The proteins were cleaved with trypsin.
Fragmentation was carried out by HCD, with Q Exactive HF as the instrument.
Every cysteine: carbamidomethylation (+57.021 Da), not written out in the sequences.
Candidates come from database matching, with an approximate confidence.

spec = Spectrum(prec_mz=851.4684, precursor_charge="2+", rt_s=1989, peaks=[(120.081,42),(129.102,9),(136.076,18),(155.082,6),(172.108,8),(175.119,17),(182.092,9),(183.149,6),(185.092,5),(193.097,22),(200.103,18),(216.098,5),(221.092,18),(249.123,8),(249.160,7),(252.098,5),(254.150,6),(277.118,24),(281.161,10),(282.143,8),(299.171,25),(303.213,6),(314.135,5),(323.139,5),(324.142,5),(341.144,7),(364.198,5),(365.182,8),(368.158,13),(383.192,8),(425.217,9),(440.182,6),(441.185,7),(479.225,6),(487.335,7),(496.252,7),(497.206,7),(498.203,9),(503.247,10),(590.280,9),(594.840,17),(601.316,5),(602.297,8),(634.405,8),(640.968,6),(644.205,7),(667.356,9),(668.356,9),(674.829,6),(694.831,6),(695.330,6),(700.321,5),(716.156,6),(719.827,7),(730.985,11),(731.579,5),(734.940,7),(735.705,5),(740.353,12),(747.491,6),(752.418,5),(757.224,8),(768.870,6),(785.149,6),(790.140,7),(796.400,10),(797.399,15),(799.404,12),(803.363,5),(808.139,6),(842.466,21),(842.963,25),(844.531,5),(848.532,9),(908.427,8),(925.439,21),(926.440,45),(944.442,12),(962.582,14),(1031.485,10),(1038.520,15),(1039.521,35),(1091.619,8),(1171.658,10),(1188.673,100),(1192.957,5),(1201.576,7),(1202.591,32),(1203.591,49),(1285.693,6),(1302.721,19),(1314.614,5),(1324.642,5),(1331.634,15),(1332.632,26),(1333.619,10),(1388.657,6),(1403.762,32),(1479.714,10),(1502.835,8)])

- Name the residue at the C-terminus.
  Arginine, i.e. R.

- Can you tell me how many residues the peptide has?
  The peptide is 15 residues long.

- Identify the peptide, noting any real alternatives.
  QAVTNPQ(deam)NTLFAIKR
Conf.: fairly high, 90%
Alternatives: QAVTNPQN(deam)TLFAIKR, very low, 5%

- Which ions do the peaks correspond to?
  1188.673 → y10
120.081 → imm. F
1403.762 → y12
299.171 → b3
842.963 → precursor-NH3(2+)
842.466 → precursor-H2O(2+)
1302.721 → y11
200.103 → b2
175.119 → y1
594.840 → y10(2+)
962.582 → y8
740.353 → b7
1171.658 → y10-NH3
281.161 → b3-H2O
848.532 → y7
182.092 → b2-H2O
634.405 → y5
282.143 → b3-NH3
172.108 → a2
383.192 → b4-NH3
1502.835 → y13
1091.619 → y9
341.144 → internal NPQ(deam)
487.335 → y4
496.252 → b5-H2O
303.213 → y2
747.491 → y6
1285.693 → y11-NH3